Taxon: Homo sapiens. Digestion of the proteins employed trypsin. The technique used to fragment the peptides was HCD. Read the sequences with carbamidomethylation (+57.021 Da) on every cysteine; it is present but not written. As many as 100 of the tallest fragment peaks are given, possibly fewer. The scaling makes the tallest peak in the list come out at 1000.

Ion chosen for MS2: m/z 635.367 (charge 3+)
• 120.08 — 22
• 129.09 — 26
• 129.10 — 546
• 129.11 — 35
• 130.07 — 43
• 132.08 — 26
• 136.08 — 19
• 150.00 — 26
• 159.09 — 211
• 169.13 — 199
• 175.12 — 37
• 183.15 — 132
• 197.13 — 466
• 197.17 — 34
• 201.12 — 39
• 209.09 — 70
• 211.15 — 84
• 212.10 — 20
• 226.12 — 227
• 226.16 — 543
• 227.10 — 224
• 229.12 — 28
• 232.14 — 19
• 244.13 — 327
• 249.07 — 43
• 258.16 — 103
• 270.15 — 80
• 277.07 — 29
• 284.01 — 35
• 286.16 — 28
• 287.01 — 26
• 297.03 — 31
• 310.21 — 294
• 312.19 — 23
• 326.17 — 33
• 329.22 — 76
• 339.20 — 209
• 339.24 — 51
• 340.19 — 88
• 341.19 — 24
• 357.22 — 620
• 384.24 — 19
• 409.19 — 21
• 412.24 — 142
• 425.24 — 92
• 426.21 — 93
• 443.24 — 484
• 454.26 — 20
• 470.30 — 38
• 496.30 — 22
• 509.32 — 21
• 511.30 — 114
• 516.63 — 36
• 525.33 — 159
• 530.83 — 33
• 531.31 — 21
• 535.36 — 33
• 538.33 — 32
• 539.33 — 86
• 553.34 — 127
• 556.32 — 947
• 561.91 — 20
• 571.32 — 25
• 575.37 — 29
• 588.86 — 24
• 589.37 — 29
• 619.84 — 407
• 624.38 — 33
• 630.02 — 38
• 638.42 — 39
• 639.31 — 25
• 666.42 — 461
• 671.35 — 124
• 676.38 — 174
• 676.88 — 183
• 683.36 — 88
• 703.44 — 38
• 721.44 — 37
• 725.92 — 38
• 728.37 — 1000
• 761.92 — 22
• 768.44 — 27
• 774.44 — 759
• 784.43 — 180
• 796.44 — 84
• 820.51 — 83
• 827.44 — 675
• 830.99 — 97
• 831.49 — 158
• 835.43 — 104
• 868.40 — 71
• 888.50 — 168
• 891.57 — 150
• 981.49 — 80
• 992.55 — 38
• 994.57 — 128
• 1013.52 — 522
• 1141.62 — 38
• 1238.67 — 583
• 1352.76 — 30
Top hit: KDIPVLPKWVGDLPNGR
Conf.: 99%
Modified residues: none
Formula: C88H142N24O23
Cleavages seen: 15 of 16
Observed mass: 1903.079 Da
Residues the ladder does not order: P14-N15
Peak assignments: 159.09 [immonium W] | 169.13 [int PV-CO] | 175.12 [y1] | 183.15 [int IP-CO] | 197.13 [int PV] | 201.12 [int DI-CO] | 211.15 [int IP] | 212.10 [int PN] | 226.12 [b2-H2O] | 226.16 [int PK] | 227.10 [b2-NH3] | 229.12 [int DI] | 232.14 [y2] | 244.13 [b2] | 258.16 [int WV-CO] | 270.15 [y5-NH3 2+] | 286.16 [int WV] | 310.21 [int IPV] | 326.17 [int DIP] | 329.22 [a3] | 339.20 [b3-H2O] | 339.24 [int LPK] | 340.19 [b3-NH3] | 357.22 [b3] | 412.24 [int PKW] | 425.24 [int DIPV] | 426.21 [y4-NH3] | 443.24 [y4] | 454.26 [b4] | 511.30 [int PKWV] | 516.63 [y14 3+] | 530.83 [b9-NH3 2+] | 535.36 [int PVLPK] | 539.33 [b9 2+] | 553.34 [b5] | 556.32 [y5] | 571.32 [y10 2+] | 588.86 [b10 2+] | 619.84 [y11 2+] | 638.42 [a6] | 666.42 [b6] | 671.35 [y6] | 676.38 [y12 2+] | 676.88 [y12 2+ 13C] | 683.36 [int PKWVGD] | 725.92 [y13 2+] | 728.37 [y7] | 774.44 [y14 2+] | 827.44 [y8] | 830.99 [y15 2+] | 831.49 [y15 2+ 13C] | 888.50 [y16 2+] | 891.57 [b8] | 1013.52 [y9] | 1141.62 [y10] | 1238.67 [y11]